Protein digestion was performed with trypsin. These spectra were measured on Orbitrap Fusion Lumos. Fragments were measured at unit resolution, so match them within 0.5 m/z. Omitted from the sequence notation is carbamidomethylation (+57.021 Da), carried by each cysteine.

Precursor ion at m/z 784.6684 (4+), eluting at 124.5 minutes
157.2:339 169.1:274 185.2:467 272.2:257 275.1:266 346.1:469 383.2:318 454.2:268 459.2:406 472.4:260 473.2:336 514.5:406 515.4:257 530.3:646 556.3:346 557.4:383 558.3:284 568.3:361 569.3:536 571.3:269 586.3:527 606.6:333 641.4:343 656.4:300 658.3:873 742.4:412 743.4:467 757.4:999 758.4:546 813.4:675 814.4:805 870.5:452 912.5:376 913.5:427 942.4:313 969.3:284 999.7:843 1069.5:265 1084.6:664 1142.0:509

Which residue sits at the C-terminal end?
Residue: lysine (K).

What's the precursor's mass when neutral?
The value is 3134.644 Da, the product of (m/z − 1.00728) and 4.

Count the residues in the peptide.
Residues: 31.

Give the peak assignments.
275.1 [y3 +GAK]; 346.1 [y4 +A]; 459.2 [y5 +L]; 530.3 [y6 +A]; 658.3 [y7 +Q]; 757.4 [y8 +V]; 870.5 [y9 +I]; 1084.6 [y11 +DV]; 942.4 [y18^2]; 999.7 [y19^2 +D]; 1142.0 [y22^2 +DGI]; 185.2 [b2 +AL]; 586.3 [b6]; 568.3 [b6-H2O]; 157.2 [a2]; 272.2 [a3]; 758.4 [y8 iso1]

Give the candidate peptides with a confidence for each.
ALDNTAPAVDGIDSDLQNKIDVIVQALAGAK
ID confidence: secure, 99%
Other possibilities: n/a

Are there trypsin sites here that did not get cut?
1, after K19.

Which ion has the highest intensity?
m/z 757.4 = y8; the last 8 residues (VQALAGAK), charge 1+.

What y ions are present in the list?
y3, y4, y5, y6, y7, y8, y9, y11, y18, y19 and y22.

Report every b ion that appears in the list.
b2 and b6.